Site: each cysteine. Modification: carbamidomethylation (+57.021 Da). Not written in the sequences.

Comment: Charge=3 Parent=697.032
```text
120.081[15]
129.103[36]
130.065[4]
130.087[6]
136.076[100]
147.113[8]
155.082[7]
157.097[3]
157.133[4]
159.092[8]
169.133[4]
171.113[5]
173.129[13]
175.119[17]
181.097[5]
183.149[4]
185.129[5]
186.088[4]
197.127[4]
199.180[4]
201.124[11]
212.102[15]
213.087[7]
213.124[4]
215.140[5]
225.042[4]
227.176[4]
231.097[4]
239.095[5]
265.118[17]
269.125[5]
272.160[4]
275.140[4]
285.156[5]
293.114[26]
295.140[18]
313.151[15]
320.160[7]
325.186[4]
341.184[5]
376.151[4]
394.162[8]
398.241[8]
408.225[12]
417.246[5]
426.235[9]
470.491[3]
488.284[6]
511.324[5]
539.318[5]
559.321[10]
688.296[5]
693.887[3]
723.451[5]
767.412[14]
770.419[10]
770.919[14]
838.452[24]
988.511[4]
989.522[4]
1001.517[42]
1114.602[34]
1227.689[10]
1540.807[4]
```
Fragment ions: 175.119 is y1 +R, 417.246 is y3 +LE, 488.284 is y4 +A, 559.321 is y5 +A, 767.412 is y7 +AH, 838.452 is y8 +A, 1001.517 is y9 +Y, 1114.602 is y10 +L, 1227.689 is y11 +I, 770.419 is y15^2+, 157.097 is b2 +GV, 320.160 is b3 +Y, 129.103 is a2, 155.082 is int. PG, 157.133 is int. AL-28, 185.129 is int. AL, 197.127 is int. TI-18, 199.180 is int. IL-28, 212.102 is int. PGG, 213.087 is int. ET-18, 215.140 is int. TI, 227.176 is int. IL, 231.097 is int. ET, 265.118 is int. YE-28, 272.160 is int. GTI, 293.114 is int. YE, 313.151 is int. TPGG, 376.151 is int. YET-18, 394.162 is int. YET, 426.235 is int. PGGTI, 539.318 is int. PGGTIL, 136.076 is imm Y, 770.919 is y15^2+ M+1
Top candidate: GVYETPGGTILYAAHAALER
Estimated probability: 99%
Runners-up: -
Calculated mass: 2088.0640 Da

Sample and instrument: A chain-elongating enrichment culture dominated by Clostridium kluyveri was grown in batch bioreactors with ethanol as the only substrate (or with added acetate or butyrate) to test whether the catabolic stoichiometry shifts, for example to direct ethanol-to-hexanoate conversion. Whole-cell shotgun proteomics compared biomass from the inoculum with samples taken at the start of later metabolic phases of the ethanol-only batch, each injected in technical replicate. Conditions of this sample: organism: Clostridium kluyveri-dominated enrichment culture; material: cell pellet; medium: mineral medium. For digestion, trypsin was used. Acquired on Q Exactive with HCD.